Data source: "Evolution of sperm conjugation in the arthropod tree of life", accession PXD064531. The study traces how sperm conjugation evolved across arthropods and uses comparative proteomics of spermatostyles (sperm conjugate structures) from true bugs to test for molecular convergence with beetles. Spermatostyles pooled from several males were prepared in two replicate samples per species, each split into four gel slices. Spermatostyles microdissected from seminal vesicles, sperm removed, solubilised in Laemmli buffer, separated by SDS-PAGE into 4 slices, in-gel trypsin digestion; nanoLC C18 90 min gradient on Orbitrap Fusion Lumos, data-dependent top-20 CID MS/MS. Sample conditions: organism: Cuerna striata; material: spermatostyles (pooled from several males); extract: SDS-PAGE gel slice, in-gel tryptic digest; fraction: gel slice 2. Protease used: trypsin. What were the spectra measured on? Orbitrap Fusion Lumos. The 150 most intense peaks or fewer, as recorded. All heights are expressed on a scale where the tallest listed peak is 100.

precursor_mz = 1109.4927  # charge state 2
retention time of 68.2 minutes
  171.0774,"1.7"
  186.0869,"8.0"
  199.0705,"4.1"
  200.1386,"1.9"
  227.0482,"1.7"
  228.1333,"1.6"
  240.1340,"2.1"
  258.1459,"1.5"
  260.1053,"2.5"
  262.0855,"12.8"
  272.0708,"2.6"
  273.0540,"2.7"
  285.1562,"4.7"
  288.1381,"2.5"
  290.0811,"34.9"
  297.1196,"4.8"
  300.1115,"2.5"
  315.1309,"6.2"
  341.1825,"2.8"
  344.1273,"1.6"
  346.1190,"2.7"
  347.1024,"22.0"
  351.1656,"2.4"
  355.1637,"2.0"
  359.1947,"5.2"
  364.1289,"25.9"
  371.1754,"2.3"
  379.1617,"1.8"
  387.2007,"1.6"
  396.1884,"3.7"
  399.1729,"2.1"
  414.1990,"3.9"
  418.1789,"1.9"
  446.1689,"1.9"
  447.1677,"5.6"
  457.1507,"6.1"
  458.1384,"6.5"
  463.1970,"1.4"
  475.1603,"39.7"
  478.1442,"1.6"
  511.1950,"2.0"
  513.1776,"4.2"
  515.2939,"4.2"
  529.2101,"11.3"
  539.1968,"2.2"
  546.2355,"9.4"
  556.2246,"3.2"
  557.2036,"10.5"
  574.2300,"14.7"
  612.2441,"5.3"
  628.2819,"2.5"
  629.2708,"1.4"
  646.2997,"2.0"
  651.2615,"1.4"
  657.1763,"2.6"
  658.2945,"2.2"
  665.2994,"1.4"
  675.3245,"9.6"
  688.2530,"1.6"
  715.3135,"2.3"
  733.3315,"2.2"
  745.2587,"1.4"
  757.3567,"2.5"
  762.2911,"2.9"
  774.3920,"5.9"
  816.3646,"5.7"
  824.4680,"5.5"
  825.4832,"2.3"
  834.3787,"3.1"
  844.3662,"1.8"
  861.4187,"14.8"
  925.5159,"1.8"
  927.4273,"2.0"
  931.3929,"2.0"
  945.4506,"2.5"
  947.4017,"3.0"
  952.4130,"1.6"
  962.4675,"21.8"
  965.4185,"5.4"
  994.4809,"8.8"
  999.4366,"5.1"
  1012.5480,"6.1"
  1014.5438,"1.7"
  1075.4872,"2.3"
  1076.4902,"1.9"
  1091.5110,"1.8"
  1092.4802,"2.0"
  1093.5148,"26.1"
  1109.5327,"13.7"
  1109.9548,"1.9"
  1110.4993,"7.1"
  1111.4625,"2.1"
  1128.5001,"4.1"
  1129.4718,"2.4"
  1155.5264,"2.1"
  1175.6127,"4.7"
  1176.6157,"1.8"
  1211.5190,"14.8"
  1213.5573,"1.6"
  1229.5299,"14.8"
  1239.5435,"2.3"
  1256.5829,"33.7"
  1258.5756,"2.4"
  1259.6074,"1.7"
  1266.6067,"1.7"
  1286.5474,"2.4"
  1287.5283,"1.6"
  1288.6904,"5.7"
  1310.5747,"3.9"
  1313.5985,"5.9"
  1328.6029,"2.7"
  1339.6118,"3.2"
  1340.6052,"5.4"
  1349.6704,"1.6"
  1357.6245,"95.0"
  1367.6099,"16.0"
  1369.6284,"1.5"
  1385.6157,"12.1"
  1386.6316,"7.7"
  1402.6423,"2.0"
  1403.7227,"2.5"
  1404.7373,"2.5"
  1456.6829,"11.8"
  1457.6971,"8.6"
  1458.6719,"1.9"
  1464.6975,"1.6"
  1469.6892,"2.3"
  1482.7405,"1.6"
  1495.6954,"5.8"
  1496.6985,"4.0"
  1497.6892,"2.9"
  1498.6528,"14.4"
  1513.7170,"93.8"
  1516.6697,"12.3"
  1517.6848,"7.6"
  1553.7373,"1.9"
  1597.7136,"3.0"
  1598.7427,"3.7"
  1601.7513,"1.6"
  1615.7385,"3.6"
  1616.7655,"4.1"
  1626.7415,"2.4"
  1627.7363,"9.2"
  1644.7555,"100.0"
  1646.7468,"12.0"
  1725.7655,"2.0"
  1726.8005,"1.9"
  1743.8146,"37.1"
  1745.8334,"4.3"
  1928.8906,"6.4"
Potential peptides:
#1 C[+57.0215]EGQVMGVTYMTSVC[+57.0215]RPDK	high, 99%
Mods: carbamidomethylation on C1 and carbamidomethylation on C15; Chemical formula: C90H148N26O31S4; Explained intensity: 65%; Bonds covered: 15 of 18; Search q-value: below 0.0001; Order not shown by the fragments: C1-E2, P17-K19
What each peak is: y14 = 1644.7555, y11 = 1357.6245, y13 = 1513.7170, b4 = 475.1603, y15 = 1743.8146, b2 = 290.0811, y10 = 1256.5829, y9 = 1093.5148, b3 = 347.1024, y8 = 962.4675, y7 = 861.4187, b5 = 574.2300, a2 = 262.0855, y12 = 1456.6829, b5-NH3 = 557.2036, y5 = 675.3245, a5 = 546.2355, y14-NH3 = 1627.7363, y12+i = 1457.6971, internal GQ = 186.0869, b4-NH3 = 458.1384, y17 = 1928.8906, internal EGQ = 315.1309, b4-H2O = 457.1507, y6 = 774.3920, y13-H2O = 1495.6954, a4 = 447.1677, y11-NH3 = 1340.6052, y3 = 359.1947, internal EGQ-H2O = 297.1196, internal GQV = 285.1562, y4 = 515.2939, y13-H2O+i = 1496.6985, internal EGQV = 414.1990, y11-H2O = 1339.6118, b5-H2O = 556.2246, b7 = 762.2911, y13-H2O+2i = 1497.6892, y3-H2O = 341.1825, b2-H2O = 272.0708, internal VC[+57.0215] = 260.1053, y13(2+) = 757.3567, y8-NH3 = 945.4506, internal VMG = 288.1381, y14-H2O = 1626.7415, y10-NH3 = 1239.5435, y5-NH3 = 658.2945, internal GVT-H2O = 240.1340, y15-NH3 = 1726.8005, internal QV-CO = 200.1386, internal QV = 228.1333, internal GVT = 258.1459, b7-NH3 = 745.2587